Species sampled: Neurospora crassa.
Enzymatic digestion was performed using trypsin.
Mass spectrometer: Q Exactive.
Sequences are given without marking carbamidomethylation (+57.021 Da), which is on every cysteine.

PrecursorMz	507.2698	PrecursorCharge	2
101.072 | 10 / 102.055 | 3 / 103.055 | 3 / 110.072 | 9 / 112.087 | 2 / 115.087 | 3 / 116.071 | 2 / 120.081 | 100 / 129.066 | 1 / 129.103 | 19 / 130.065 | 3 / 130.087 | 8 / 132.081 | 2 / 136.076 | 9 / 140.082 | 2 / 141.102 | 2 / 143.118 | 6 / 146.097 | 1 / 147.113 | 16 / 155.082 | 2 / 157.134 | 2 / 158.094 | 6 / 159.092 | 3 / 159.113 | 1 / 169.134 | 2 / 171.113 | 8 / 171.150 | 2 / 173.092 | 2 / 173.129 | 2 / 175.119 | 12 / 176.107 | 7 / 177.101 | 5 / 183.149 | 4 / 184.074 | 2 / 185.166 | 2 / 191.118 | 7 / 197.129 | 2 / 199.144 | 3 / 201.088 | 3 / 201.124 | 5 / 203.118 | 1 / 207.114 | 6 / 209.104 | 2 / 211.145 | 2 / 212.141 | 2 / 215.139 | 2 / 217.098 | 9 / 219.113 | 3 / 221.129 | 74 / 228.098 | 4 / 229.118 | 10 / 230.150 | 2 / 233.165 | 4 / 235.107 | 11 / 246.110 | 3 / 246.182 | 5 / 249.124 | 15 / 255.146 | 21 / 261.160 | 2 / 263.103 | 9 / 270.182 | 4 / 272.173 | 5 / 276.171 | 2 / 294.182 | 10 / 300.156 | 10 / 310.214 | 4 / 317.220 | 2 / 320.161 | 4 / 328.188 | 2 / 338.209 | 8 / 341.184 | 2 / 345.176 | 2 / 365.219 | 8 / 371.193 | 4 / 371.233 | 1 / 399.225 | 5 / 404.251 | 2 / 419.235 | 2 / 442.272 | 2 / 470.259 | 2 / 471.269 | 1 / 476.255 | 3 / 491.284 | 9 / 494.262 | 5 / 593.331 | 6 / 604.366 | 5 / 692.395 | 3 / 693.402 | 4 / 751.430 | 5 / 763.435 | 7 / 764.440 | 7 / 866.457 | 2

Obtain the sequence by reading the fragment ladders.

Precursor (2+) at m/z 507.2698: neutral mass 1012.525 Da.

y series read C-terminus first; origin at water plus a proton (19.018):
y1 147.113: +128.095 = K
y2 246.182: +99.069 = V
y3 317.220: +71.038 = A
y4 404.251: +87.031 = S
y5 491.284: +87.033 = S
y6 604.366: +113.082 = L/I
y7 751.430: +147.064 = F
y8 866.457: +115.027 = D
Step from the last y ion to MH+: 147.08 = F

Matched to FDFLSSAVK, 1012.523 Da calc. The mass differences alone cannot distinguish L from I.

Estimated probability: 0.99
Ion assignments:
- y(1), 147.113
- y(2), 246.182
- y(3), 317.220
- y(4), 404.251
- y(5), 491.284
- y(6), 604.366
- y(7), 751.430
- y(8), 866.457
- b(2), 263.103
- y(1)-H2O, 129.103
- y(1)-NH3, 130.087
- a(2), 235.107
- int. SSA-H2O, 228.098
- int. SSA, 246.110
- int. SSAV, 345.176
- Imm-F, 120.081